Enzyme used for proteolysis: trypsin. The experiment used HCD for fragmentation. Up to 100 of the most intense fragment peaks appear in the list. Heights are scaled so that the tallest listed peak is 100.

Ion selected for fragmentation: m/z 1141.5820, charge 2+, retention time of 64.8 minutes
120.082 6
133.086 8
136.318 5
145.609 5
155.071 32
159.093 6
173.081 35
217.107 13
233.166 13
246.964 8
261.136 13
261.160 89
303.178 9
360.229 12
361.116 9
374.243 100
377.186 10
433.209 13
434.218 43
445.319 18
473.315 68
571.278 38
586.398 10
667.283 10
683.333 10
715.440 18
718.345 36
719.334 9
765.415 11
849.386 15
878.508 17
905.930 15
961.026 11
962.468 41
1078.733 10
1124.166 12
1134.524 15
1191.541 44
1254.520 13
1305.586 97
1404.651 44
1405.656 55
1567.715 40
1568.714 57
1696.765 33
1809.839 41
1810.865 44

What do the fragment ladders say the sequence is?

Given a precursor m/z of 1141.5820 and a charge of 2+, the neutral mass equals 2281.149 Da.

For the y series, read from the C-terminus and start from water plus a proton (19.018):
y2 303.178: +284.160 = a gap, perhaps Q + R
y3 434.218: +131.040 = M
y4 571.278: +137.060 = H
y5 718.345: +147.067 = F
y6 849.386: +131.041 = M
y7 962.468: +113.082 = L/I
y9 1134.524: +172.056 = a gap, perhaps D + G
y10 1191.541: +57.017 = G
y11 1305.586: +114.045 = N
y12 1404.651: +99.065 = V
y13 1567.715: +163.064 = Y
y14 1696.765: +129.050 = E
y15 1809.839: +113.074 = L/I
Mass difference, last y ion to MH+: 472.32 = unidentified residues

b series (read from the N-terminus; start 1.007, a proton):
b2 261.160: +260.153 = a gap, perhaps F + L/I
b3 374.243: +113.083 = L/I
b4 473.315: +99.072 = V
b5 586.398: +113.083 = L/I
b6 715.440: +129.042 = E
b7 878.508: +163.068 = Y

The steps fix [gap 260.153]LVLEYVNG[gap 172.056]LMFHM[gap 284.160], where a mass stands for residues that they leave open. Mass does not tell L from I, so L stands for either.

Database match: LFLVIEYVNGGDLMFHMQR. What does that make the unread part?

260.153 Da is LF, whose residues add up to 260.152.
172.056 Da is GD, whose residues add up to 172.048.
284.160 Da is QR, whose residues add up to 284.160.
Its calculated mass is 2281.139 Da, and the precursor gives 2281.149.

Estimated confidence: 0.99
Interpreted peaks:
| m/z | ion |
|---|---|
| 303.178 | y2 |
| 434.218 | y3 |
| 571.278 | y4 |
| 718.345 | y5 |
| 849.386 | y6 |
| 962.468 | y7 |
| 1134.524 | y9 |
| 1191.541 | y10 |
| 1305.586 | y11 |
| 1404.651 | y12 |
| 1567.715 | y13 |
| 1696.765 | y14 |
| 1809.839 | y15 |
| 261.160 | b2 |
| 374.243 | b3 |
| 473.315 | b4 |
| 586.398 | b5 |
| 715.440 | b6 |
| 878.508 | b7 |
| 233.166 | a2 |
| 445.319 | a4 |
| 360.229 | internal-FLV |
| 120.082 | F immonium |
| 1405.656 | y12 iso1 |
| 1568.714 | y13 iso1 |